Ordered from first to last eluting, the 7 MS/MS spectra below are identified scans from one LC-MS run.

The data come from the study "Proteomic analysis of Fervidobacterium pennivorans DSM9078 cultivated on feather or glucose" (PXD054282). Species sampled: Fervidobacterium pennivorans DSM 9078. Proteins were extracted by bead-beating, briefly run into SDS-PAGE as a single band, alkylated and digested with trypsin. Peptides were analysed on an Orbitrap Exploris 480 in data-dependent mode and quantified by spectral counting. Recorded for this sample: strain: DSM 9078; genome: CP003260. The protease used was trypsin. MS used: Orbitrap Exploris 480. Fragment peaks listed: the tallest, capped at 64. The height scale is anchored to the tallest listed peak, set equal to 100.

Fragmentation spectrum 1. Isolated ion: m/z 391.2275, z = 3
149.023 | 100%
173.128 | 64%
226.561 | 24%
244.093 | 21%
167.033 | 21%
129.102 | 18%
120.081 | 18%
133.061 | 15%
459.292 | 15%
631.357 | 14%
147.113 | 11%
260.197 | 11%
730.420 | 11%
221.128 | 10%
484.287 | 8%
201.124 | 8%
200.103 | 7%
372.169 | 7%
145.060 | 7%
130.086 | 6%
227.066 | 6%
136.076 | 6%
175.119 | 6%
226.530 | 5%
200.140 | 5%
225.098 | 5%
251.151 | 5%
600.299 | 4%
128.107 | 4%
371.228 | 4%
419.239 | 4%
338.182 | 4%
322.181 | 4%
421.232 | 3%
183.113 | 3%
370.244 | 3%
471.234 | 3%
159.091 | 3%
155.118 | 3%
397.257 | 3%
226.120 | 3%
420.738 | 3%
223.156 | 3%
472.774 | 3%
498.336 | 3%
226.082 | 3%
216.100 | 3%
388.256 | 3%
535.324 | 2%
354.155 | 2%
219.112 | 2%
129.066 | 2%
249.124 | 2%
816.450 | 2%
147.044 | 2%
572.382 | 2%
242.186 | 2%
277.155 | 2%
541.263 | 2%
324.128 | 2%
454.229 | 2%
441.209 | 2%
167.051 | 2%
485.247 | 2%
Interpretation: NLKDELAQLK, probability 90%
Calculated mass: 1170.6608 Da
Species: Fervidobacterium pennivorans
Ions assigned:
149.023 | 100% (none)
173.128 | 64% (none)
226.561 | 24% (none)
244.093 | 21% (none)
167.033 | 21% (none)
129.102 | 18% (y1-H2O)
120.081 | 18% (none)
133.061 | 15% (none)
459.292 | 15% (y4)
631.357 | 14% (none)
147.113 | 11% (y1)
260.197 | 11% (y2)
730.420 | 11% (none)
221.128 | 10% (none)
484.287 | 8% (none)
201.124 | 8% (none)
200.103 | 7% (none)
372.169 | 7% (none)
145.060 | 7% (none)
130.086 | 6% (y1-NH3)
227.066 | 6% (none)
136.076 | 6% (none)
175.119 | 6% (none)
226.530 | 5% (none)
200.140 | 5% (a2)
225.098 | 5% (none)
251.151 | 5% (none)
600.299 | 4% (b5)
128.107 | 4% (none)
371.228 | 4% (y3-NH3)
419.239 | 4% (none)
338.182 | 4% (none)
322.181 | 4% (none)
421.232 | 3% (none)
183.113 | 3% (none)
370.244 | 3% (y3-H2O)
471.234 | 3% (none)
159.091 | 3% (none)
155.118 | 3% (none)
397.257 | 3% (none)
226.120 | 3% (none)
420.738 | 3% (none)
223.156 | 3% (none)
472.774 | 3% (y8^2+)
498.336 | 3% (none)
226.082 | 3% (none)
216.100 | 3% (none)
388.256 | 3% (y3)
535.324 | 2% (none)
354.155 | 2% (none)
219.112 | 2% (none)
129.066 | 2% (none)
249.124 | 2% (none)
816.450 | 2% (y7)
147.044 | 2% (none)
572.382 | 2% (y5)
242.186 | 2% (y2-H2O)
277.155 | 2% (none)
541.263 | 2% (none)
324.128 | 2% (none)
454.229 | 2% (b4-NH3)
441.209 | 2% (none)
167.051 | 2% (none)
485.247 | 2% (none)

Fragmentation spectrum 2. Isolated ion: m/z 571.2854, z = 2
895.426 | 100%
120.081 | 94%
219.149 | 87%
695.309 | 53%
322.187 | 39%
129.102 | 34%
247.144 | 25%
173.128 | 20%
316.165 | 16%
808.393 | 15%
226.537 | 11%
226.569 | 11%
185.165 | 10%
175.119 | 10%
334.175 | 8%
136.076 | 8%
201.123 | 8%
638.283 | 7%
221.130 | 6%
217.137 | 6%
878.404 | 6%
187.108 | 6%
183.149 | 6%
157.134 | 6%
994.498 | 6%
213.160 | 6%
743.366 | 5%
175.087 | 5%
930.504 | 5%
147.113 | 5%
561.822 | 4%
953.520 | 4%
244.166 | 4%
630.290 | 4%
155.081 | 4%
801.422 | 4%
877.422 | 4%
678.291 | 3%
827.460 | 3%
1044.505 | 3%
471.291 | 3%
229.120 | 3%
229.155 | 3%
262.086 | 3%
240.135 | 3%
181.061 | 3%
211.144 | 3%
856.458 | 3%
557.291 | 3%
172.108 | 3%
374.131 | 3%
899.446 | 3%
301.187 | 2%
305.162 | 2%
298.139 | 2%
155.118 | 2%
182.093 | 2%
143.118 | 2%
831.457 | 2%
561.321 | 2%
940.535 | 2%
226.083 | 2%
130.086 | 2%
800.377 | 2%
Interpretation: FVSIGSNDFR, probability 99%
Calculated mass: 1140.5564 Da
Species: Fervidobacterium pennivorans
Ions assigned:
895.426 | 100% (y8)
120.081 | 94% (Imm-F)
219.149 | 87% (a2)
695.309 | 53% (y6)
322.187 | 39% (y2)
129.102 | 34% (none)
247.144 | 25% (b2)
173.128 | 20% (internal-SI-CO)
316.165 | 16% (b3-H2O)
808.393 | 15% (y7)
226.537 | 11% (none)
226.569 | 11% (none)
185.165 | 10% (none)
175.119 | 10% (y1)
334.175 | 8% (b3)
136.076 | 8% (none)
201.123 | 8% (internal-SI)
638.283 | 7% (y5)
221.130 | 6% (none)
217.137 | 6% (none)
878.404 | 6% (y8-NH3)
187.108 | 6% (internal-VS)
183.149 | 6% (none)
157.134 | 6% (none)
994.498 | 6% (y9)
213.160 | 6% (none)
743.366 | 5% (none)
175.087 | 5% (none)
930.504 | 5% (none)
147.113 | 5% (none)
561.822 | 4% (none)
953.520 | 4% (none)
244.166 | 4% (none)
630.290 | 4% (none)
155.081 | 4% (none)
801.422 | 4% (none)
877.422 | 4% (y8-H2O)
678.291 | 3% (none)
827.460 | 3% (none)
1044.505 | 3% (none)
471.291 | 3% (none)
229.120 | 3% (none)
229.155 | 3% (none)
262.086 | 3% (none)
240.135 | 3% (none)
181.061 | 3% (none)
211.144 | 3% (none)
856.458 | 3% (none)
557.291 | 3% (none)
172.108 | 3% (none)
374.131 | 3% (internal-GSND)
899.446 | 3% (none)
301.187 | 2% (none)
305.162 | 2% (y2-NH3)
298.139 | 2% (none)
155.118 | 2% (none)
182.093 | 2% (none)
143.118 | 2% (none)
831.457 | 2% (none)
561.321 | 2% (none)
940.535 | 2% (none)
226.083 | 2% (none)
130.086 | 2% (none)
800.377 | 2% (none)

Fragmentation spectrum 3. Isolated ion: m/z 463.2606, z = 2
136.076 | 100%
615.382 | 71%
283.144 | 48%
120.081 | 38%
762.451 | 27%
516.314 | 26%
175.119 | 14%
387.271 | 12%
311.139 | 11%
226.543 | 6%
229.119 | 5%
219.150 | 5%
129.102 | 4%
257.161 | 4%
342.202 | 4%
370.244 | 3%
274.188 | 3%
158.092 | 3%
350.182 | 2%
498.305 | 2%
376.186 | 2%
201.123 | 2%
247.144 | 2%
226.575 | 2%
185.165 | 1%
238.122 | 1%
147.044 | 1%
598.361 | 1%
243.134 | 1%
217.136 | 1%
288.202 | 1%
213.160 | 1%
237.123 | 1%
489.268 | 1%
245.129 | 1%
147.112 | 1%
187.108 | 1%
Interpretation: YFVELVR, probability 99%
Calculated mass: 924.5069 Da
Species: Fervidobacterium pennivorans
Ions assigned:
136.076 | 100% (Imm-Y)
615.382 | 71% (y5)
283.144 | 48% (a2)
120.081 | 38% (Imm-F)
762.451 | 27% (y6)
516.314 | 26% (y4)
175.119 | 14% (y1)
387.271 | 12% (y3)
311.139 | 11% (b2)
226.543 | 6% (none)
229.119 | 5% (internal-VE)
219.150 | 5% (internal-FV-CO)
129.102 | 4% (none)
257.161 | 4% (y2-NH3)
342.202 | 4% (internal-VEL)
370.244 | 3% (y3-NH3)
274.188 | 3% (y2)
158.092 | 3% (y1-NH3)
350.182 | 2% (none)
498.305 | 2% (y4-H2O)
376.186 | 2% (internal-FVE)
201.123 | 2% (internal-VE-CO)
247.144 | 2% (internal-FV)
226.575 | 2% (none)
185.165 | 1% (internal-LV-CO)
238.122 | 1% (none)
147.044 | 1% (none)
598.361 | 1% (y5-NH3)
243.134 | 1% (internal-EL)
217.136 | 1% (none)
288.202 | 1% (none)
213.160 | 1% (internal-LV)
237.123 | 1% (none)
489.268 | 1% (internal-FVEL)
245.129 | 1% (none)
147.112 | 1% (none)
187.108 | 1% (none)

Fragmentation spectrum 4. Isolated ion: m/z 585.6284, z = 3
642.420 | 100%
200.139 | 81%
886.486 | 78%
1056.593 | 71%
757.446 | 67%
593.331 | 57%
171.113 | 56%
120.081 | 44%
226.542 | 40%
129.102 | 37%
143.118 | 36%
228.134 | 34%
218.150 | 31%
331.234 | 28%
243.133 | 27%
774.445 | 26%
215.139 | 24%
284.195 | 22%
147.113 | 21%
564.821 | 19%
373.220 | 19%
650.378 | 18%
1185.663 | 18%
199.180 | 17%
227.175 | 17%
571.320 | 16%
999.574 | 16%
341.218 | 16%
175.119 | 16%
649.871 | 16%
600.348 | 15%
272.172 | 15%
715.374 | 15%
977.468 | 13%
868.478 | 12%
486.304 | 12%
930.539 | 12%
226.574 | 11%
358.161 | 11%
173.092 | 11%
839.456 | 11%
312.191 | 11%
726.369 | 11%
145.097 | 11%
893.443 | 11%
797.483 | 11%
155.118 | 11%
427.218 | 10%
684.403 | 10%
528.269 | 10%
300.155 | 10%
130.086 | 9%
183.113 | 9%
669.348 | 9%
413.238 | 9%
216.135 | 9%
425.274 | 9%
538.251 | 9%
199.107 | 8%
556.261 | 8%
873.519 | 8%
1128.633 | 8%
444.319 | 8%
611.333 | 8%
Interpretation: SKFSNLTDFDNLTPR, probability 90%
Calculated mass: 1753.8635 Da
Species: Fervidobacterium pennivorans
Ions assigned:
642.420 | 100% (none)
200.139 | 81% (none)
886.486 | 78% (none)
1056.593 | 71% (none)
757.446 | 67% (none)
593.331 | 57% (none)
171.113 | 56% (none)
120.081 | 44% (Imm-F)
226.542 | 40% (none)
129.102 | 37% (none)
143.118 | 36% (none)
228.134 | 34% (none)
218.150 | 31% (none)
331.234 | 28% (none)
243.133 | 27% (none)
774.445 | 26% (none)
215.139 | 24% (none)
284.195 | 22% (none)
147.113 | 21% (none)
564.821 | 19% (none)
373.220 | 19% (y3)
650.378 | 18% (none)
1185.663 | 18% (none)
199.180 | 17% (none)
227.175 | 17% (none)
571.320 | 16% (none)
999.574 | 16% (none)
341.218 | 16% (none)
175.119 | 16% (y1)
649.871 | 16% (none)
600.348 | 15% (y5)
272.172 | 15% (y2)
715.374 | 15% (y6)
977.468 | 13% (y8)
868.478 | 12% (none)
486.304 | 12% (y4)
930.539 | 12% (none)
226.574 | 11% (none)
358.161 | 11% (none)
173.092 | 11% (none)
839.456 | 11% (none)
312.191 | 11% (none)
726.369 | 11% (none)
145.097 | 11% (none)
893.443 | 11% (b8)
797.483 | 11% (none)
155.118 | 11% (none)
427.218 | 10% (none)
684.403 | 10% (none)
528.269 | 10% (none)
300.155 | 10% (none)
130.086 | 9% (none)
183.113 | 9% (none)
669.348 | 9% (none)
413.238 | 9% (none)
216.135 | 9% (b2)
425.274 | 9% (none)
538.251 | 9% (none)
199.107 | 8% (b2-NH3)
556.261 | 8% (none)
873.519 | 8% (none)
1128.633 | 8% (none)
444.319 | 8% (none)
611.333 | 8% (none)
Probable second peptide in the scan: LGLEDPTIIAK, 2+, precursor 585.34. Ions: 147.113 -> y1, 171.113 -> b2, 218.150 -> y2, 284.195 -> b3, 331.234 -> y3, 413.238 -> b4, 444.319 -> y4, 528.269 -> b5, 642.420 -> y6, 726.369 -> b7, 757.446 -> y7, 839.456 -> b8, 886.486 -> y8, 999.574 -> y9, 1056.593 -> y10

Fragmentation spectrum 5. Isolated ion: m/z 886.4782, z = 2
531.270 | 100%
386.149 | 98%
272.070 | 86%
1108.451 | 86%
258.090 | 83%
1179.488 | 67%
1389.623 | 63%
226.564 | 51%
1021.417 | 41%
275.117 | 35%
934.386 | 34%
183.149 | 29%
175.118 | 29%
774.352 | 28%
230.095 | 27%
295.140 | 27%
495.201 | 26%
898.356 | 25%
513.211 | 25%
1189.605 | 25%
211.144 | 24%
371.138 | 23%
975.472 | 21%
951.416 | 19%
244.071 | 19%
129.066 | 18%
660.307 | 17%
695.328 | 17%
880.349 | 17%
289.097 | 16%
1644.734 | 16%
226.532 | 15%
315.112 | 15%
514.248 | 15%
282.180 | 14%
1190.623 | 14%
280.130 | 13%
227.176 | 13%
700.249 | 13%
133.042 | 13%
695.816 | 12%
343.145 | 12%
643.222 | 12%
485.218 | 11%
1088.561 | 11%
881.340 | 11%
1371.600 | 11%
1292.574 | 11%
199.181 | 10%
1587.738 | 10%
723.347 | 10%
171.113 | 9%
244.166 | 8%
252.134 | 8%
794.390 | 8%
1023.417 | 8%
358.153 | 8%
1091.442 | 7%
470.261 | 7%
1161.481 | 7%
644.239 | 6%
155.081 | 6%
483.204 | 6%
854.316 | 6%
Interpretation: LLENITISSDGQGSLPK, probability 90%
Calculated mass: 1770.9363 Da
Species: Fervidobacterium pennivorans
Ions assigned:
531.270 | 100% (none)
386.149 | 98% (none)
272.070 | 86% (none)
1108.451 | 86% (none)
258.090 | 83% (none)
1179.488 | 67% (none)
1389.623 | 63% (none)
226.564 | 51% (none)
1021.417 | 41% (none)
275.117 | 35% (none)
934.386 | 34% (none)
183.149 | 29% (none)
175.118 | 29% (none)
774.352 | 28% (none)
230.095 | 27% (none)
295.140 | 27% (none)
495.201 | 26% (none)
898.356 | 25% (none)
513.211 | 25% (none)
1189.605 | 25% (y12)
211.144 | 24% (none)
371.138 | 23% (none)
975.472 | 21% (y10)
951.416 | 19% (none)
244.071 | 19% (none)
129.066 | 18% (none)
660.307 | 17% (none)
695.328 | 17% (none)
880.349 | 17% (none)
289.097 | 16% (none)
1644.734 | 16% (none)
226.532 | 15% (none)
315.112 | 15% (none)
514.248 | 15% (none)
282.180 | 14% (none)
1190.623 | 14% (none)
280.130 | 13% (none)
227.176 | 13% (b2)
700.249 | 13% (none)
133.042 | 13% (none)
695.816 | 12% (none)
343.145 | 12% (none)
643.222 | 12% (none)
485.218 | 11% (none)
1088.561 | 11% (y11)
881.340 | 11% (none)
1371.600 | 11% (none)
1292.574 | 11% (none)
199.181 | 10% (a2)
1587.738 | 10% (none)
723.347 | 10% (none)
171.113 | 9% (none)
244.166 | 8% (y2)
252.134 | 8% (none)
794.390 | 8% (none)
1023.417 | 8% (none)
358.153 | 8% (none)
1091.442 | 7% (none)
470.261 | 7% (b4)
1161.481 | 7% (none)
644.239 | 6% (none)
155.081 | 6% (none)
483.204 | 6% (none)
854.316 | 6% (none)

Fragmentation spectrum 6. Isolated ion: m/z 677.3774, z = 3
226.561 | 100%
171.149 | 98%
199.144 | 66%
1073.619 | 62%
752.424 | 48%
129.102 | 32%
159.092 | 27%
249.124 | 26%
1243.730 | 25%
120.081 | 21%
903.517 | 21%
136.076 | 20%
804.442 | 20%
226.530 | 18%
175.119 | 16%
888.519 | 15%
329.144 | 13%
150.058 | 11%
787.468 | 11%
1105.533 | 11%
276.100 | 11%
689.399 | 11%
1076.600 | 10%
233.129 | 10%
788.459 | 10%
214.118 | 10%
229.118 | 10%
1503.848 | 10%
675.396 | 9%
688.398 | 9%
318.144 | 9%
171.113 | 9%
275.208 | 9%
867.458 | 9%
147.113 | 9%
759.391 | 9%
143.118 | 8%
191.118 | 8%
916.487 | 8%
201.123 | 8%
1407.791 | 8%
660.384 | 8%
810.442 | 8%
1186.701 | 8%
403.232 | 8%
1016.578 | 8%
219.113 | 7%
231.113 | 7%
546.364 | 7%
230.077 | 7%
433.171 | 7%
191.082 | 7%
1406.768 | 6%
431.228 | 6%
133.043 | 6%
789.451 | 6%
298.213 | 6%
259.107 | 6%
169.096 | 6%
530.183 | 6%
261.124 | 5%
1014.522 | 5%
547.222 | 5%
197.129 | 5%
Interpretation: VVVNDPYGIGLVEETGLKK, probability 99%
Calculated mass: 2029.1096 Da
Species: Fervidobacterium pennivorans
Ions assigned:
226.561 | 100% (none)
171.149 | 98% (a2)
199.144 | 66% (b2)
1073.619 | 62% (y10)
752.424 | 48% (y14^2+)
129.102 | 32% (y1-H2O)
159.092 | 27% (none)
249.124 | 26% (none)
1243.730 | 25% (y12)
120.081 | 21% (none)
903.517 | 21% (y8)
136.076 | 20% (Imm-Y)
804.442 | 20% (y7)
226.530 | 18% (none)
175.119 | 16% (none)
888.519 | 15% (none)
329.144 | 13% (internal-VND)
150.058 | 11% (none)
787.468 | 11% (none)
1105.533 | 11% (none)
276.100 | 11% (none)
689.399 | 11% (none)
1076.600 | 10% (none)
233.129 | 10% (internal-PY-CO)
788.459 | 10% (none)
214.118 | 10% (internal-VN)
229.118 | 10% (internal-VE)
1503.848 | 10% (y14)
675.396 | 9% (y6)
688.398 | 9% (none)
318.144 | 9% (internal-PYG)
171.113 | 9% (internal-GI)
275.208 | 9% (y2)
867.458 | 9% (none)
147.113 | 9% (y1)
759.391 | 9% (none)
143.118 | 8% (internal-GI-CO)
191.118 | 8% (none)
916.487 | 8% (y17^2+)
201.123 | 8% (internal-VE-CO)
1407.791 | 8% (none)
660.384 | 8% (none)
810.442 | 8% (none)
1186.701 | 8% (y11)
403.232 | 8% (none)
1016.578 | 8% (y9)
219.113 | 7% (none)
231.113 | 7% (none)
546.364 | 7% (y5)
230.077 | 7% (internal-ND)
433.171 | 7% (internal-DPYG)
191.082 | 7% (none)
1406.768 | 6% (y13)
431.228 | 6% (internal-PYGI)
133.043 | 6% (none)
789.451 | 6% (none)
298.213 | 6% (b3)
259.107 | 6% (none)
169.096 | 6% (none)
530.183 | 6% (none)
261.124 | 5% (internal-PY)
1014.522 | 5% (b10)
547.222 | 5% (none)
197.129 | 5% (none)

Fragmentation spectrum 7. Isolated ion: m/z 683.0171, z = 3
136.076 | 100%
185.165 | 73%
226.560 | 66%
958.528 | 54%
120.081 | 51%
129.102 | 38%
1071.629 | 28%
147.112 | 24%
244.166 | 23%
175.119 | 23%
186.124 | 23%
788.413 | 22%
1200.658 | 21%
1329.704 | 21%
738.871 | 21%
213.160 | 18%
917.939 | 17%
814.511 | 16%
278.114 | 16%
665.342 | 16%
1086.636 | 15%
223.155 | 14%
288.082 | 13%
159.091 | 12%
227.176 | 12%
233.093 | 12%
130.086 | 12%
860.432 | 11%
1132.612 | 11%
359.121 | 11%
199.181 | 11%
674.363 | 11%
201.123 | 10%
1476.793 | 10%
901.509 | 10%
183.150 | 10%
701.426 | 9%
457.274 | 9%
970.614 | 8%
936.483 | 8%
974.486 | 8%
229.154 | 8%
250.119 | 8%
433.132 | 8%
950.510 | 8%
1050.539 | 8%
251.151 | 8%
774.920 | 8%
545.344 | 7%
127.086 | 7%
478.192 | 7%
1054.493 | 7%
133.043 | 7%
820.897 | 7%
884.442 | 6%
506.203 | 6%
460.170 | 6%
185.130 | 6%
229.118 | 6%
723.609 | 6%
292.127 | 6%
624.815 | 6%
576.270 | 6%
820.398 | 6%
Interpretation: VIDGDAFEELGINEELKR, probability 99%
Calculated mass: 2046.0269 Da
Species: Fervidobacterium pennivorans
Ions assigned:
136.076 | 100% (none)
185.165 | 73% (a2)
226.560 | 66% (none)
958.528 | 54% (y8)
120.081 | 51% (Imm-F)
129.102 | 38% (none)
1071.629 | 28% (y9)
147.112 | 24% (none)
244.166 | 23% (none)
175.119 | 23% (y1)
186.124 | 23% (none)
788.413 | 22% (y6)
1200.658 | 21% (y10)
1329.704 | 21% (y11)
738.871 | 21% (none)
213.160 | 18% (b2)
917.939 | 17% (y16^2+)
814.511 | 16% (none)
278.114 | 16% (none)
665.342 | 16% (y11^2+)
1086.636 | 15% (none)
223.155 | 14% (none)
288.082 | 13% (internal-DGD)
159.091 | 12% (none)
227.176 | 12% (none)
233.093 | 12% (none)
130.086 | 12% (none)
860.432 | 11% (y15^2+)
1132.612 | 11% (none)
359.121 | 11% (internal-DGDA)
199.181 | 11% (none)
674.363 | 11% (none)
201.123 | 10% (none)
1476.793 | 10% (y12)
901.509 | 10% (y7)
183.150 | 10% (none)
701.426 | 9% (none)
457.274 | 9% (none)
970.614 | 8% (none)
936.483 | 8% (none)
974.486 | 8% (y17^2+)
229.154 | 8% (none)
250.119 | 8% (none)
433.132 | 8% (none)
950.510 | 8% (none)
1050.539 | 8% (none)
251.151 | 8% (none)
774.920 | 8% (none)
545.344 | 7% (y4)
127.086 | 7% (none)
478.192 | 7% (none)
1054.493 | 7% (none)
133.043 | 7% (none)
820.897 | 7% (none)
884.442 | 6% (none)
506.203 | 6% (none)
460.170 | 6% (none)
185.130 | 6% (none)
229.118 | 6% (none)
723.609 | 6% (none)
292.127 | 6% (none)
624.815 | 6% (none)
576.270 | 6% (none)
820.398 | 6% (none)